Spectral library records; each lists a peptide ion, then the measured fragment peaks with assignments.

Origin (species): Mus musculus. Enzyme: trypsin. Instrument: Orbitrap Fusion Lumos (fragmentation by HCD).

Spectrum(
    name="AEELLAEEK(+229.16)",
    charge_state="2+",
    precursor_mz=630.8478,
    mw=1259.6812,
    m_z=np.array([705.40,201.09,634.36,818.48,330.13,505.32,376.28,173.09,230.17,443.21,931.57,243.13,259.09,215.14,616.35,398.19,372.18,354.17,136.08,185.13,487.31,415.22,199.18,178.20,687.39,314.17,338.21,227.18,447.31,155.08,1060.61,511.28,241.08,269.15,312.12,197.13,719.47,718.47,882.53,425.20,648.43,356.22,647.43,469.23,401.17,157.13,302.13,178.20,241.15,298.21,409.25,528.30,676.40,427.26,225.12,800.47,556.30,669.38,704.40,397.21,216.10,176.16,198.09,272.12]),
    y=np.array([999,538,480,453,452,337,319,234,178,108,104,90,77,74,72,61,53,46,46,46,45,45,44,40,40,39,39,38,37,36,34,32,32,29,29,28,27,25,24,22,21,21,21,21,21,21,20,19,18,18,18,17,17,17,16,15,15,14,14,13,13,12,12,12]),
    label=["y_4","b_2","y_3","y_5","b_3","y_2","y_1","a_2","cleaved tag","b_4","y_6","int(EL)","int(EE)","int(EL-CO)","y_3-H2O","","int(EEL)","int(EEL-H2O)","","int(LA)","y_2-H2O","a_4","int(LL-CO)","","y_4-H2O","int(LAE)","int(ELL-H2O)","int(LL)","","","y_7","","int(EE-H2O)","","b_3-H2O","","","","","b_4-H2O","","int(ELL)","","","","int(LA-CO)","a_3","","","int(LLA)","","a_5","","int(ELLA)","int(EL-H2O)","y_5-H2O","b_5","","","","","","",""]
)
Conf.: very strong

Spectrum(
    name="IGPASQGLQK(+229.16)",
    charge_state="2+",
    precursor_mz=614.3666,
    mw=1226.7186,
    m_z=np.array([674.44,889.53,504.33,376.28,802.50,617.42,960.57,785.47,230.17,487.31,226.12,169.10,141.10,155.08,529.31,256.13,268.17,871.52,311.21,295.14,273.12,313.15,238.12,872.50,216.10,178.20,784.49,441.21,486.32,526.30,384.19,406.17,943.54,520.31,557.82,339.20,423.20,854.49,392.75,198.12,1114.64,657.41,1057.62,836.48,320.16,330.18,366.18,273.16,294.18,398.24,285.16,793.39,171.11,520.80,386.20,540.31,299.17,380.23,548.82,424.18,593.30,197.13,942.56,418.75]),
    y=np.array([999,564,478,375,290,209,196,166,145,111,109,99,95,91,81,76,65,60,60,58,49,49,48,48,46,46,43,37,36,35,35,33,32,32,32,30,30,29,28,28,27,27,25,24,24,23,22,21,20,19,19,18,18,18,17,17,17,16,16,16,16,16,16,16]),
    label=["y_4","y_6","y_2","y_1","y_5","y_3","y_7","y_5-NH3","cleaved tag","y_2-NH3","int(GPA)","int(PA)","int(PA-CO)","int(GP)","y_8(2+)","int(PAS)","b_3","y_6-H2O","a_4","","int(SQG)","int(GPAS)","int(PAS-H2O)","y_6-NH3","int(SQ)","","","int(PASQG)","y_2-H2O","","int(PASQ)","","y_7-NH3","y_8-H2O(2+)","y_9(2+)","b_4","","","","","y_9","y_4-NH3","y_8","","","","","","","","","","b_2","y_8-NH3(2+)","int(SQGL)","","int(QGL)","","y_9-H2O(2+)","","b_7-H2O","","y_7-H2O",""]
)
Conf.: very strong